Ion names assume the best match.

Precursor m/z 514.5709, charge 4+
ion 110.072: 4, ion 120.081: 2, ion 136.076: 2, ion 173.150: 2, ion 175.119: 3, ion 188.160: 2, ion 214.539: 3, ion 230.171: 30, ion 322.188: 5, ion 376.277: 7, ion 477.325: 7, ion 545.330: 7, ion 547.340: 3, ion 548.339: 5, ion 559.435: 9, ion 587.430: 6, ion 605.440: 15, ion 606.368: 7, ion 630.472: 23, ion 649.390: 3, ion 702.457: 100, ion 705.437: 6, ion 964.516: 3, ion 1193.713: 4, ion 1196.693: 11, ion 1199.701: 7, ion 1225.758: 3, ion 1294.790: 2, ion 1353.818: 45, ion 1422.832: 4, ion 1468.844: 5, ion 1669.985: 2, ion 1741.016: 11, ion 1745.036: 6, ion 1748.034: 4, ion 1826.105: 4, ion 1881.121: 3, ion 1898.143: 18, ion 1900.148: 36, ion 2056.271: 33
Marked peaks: y(1) +K[TMT6plex] = 376.277, y(2) +T = 477.325, y(3) +E = 606.368, y(4) +V = 705.437, y(6) +YK[TMT6plex] = 1225.758, y(8) +GA = 1353.818, y(9) +N[Deamidated] = 1468.844, b(1) +[TMT6plex]-K[TMT6plex] = 587.430, b(2) +N[Deamidated] = 702.457, a(1) = 559.435, internal-GAYK[TMT6plex] = 649.390, imm Y = 136.076, tag ion = 230.171
Top candidate: [TMT6plex]-K[TMT6plex]N[Deamidated]GAYK[TMT6plex]VETK[TMT6plex]
Probability correct: 0.99
Alternative assignments: nothing close
Backbone bonds with an ion: 7 of 9; Precursor neutral mass: 2054.254 Da; Order taken from the database: G3-A4, Y5-K6

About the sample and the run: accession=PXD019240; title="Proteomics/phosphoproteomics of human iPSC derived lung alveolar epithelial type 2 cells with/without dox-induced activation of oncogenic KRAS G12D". The sample is from Homo sapiens. The proteins were cleaved with trypsin. Spectra were acquired on Q Exactive HF-X. Multiply charged fragments may be listed at their singly charged m/z, since the data were charge-deconvoluted.